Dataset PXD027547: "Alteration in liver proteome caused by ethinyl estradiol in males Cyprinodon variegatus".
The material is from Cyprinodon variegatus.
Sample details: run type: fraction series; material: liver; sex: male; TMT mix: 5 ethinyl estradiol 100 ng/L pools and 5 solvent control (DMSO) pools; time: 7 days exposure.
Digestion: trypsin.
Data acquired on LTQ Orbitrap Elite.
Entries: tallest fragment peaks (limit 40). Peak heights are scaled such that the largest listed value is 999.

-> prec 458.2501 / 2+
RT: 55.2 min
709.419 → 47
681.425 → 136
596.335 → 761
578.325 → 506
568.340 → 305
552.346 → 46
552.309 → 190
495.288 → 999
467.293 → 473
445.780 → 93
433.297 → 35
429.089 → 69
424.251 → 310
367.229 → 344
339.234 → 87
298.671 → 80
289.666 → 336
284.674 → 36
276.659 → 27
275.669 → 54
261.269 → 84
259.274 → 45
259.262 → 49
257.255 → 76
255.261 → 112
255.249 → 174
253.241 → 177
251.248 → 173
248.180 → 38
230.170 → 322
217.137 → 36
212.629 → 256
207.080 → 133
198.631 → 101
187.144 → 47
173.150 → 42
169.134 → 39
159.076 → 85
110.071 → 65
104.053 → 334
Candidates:
* (tmt)-HGATIMG (0.90)
Modifications: a TMT 6/10/11-plex tag on the N-terminus
Chemical formula: C36[13C]4H67N10[15N]O11S
Precursor error: +1.1 ppm
Bond coverage: 5 of 6
Protein match: Hemoglobin subunit alpha-A (A0A3Q2D3G2)
Taxon: Cyprinodon variegatus
Precursor neutral mass: 914.486 Da
Peptide ends: one end was not made by the enzyme
Residues the ladder does not order: M6-G7
Explained peaks:
709.419 → 47 [b5]
681.425 → 136 [a5]
596.335 → 761 [b4]
578.325 → 506 [b4-H2O]
568.340 → 305 [a4]
552.346 → 46 [unassigned]
552.309 → 190 [unassigned]
495.288 → 999 [b3]
467.293 → 473 [a3]
445.780 → 93 [unassigned]
433.297 → 35 [unassigned]
429.089 → 69 [unassigned]
424.251 → 310 [b2]
367.229 → 344 [b1]
339.234 → 87 [a1]
298.671 → 80 [b4++]
289.666 → 336 [b4-H2O++]
284.674 → 36 [unassigned]
276.659 → 27 [unassigned]
275.669 → 54 [unassigned]
261.269 → 84 [unassigned]
259.274 → 45 [unassigned]
259.262 → 49 [unassigned]
257.255 → 76 [unassigned]
255.261 → 112 [unassigned]
255.249 → 174 [unassigned]
253.241 → 177 [unassigned]
251.248 → 173 [unassigned]
248.180 → 38 [unassigned]
230.170 → 322 [intact tag]
217.137 → 36 [unassigned]
212.629 → 256 [unassigned]
207.080 → 133 [y2]
198.631 → 101 [unassigned]
187.144 → 47 [unassigned]
173.150 → 42 [unassigned]
169.134 → 39 [unassigned]
159.076 → 85 [unassigned]
110.071 → 65 [imm(H)]
104.053 → 334 [imm(M)]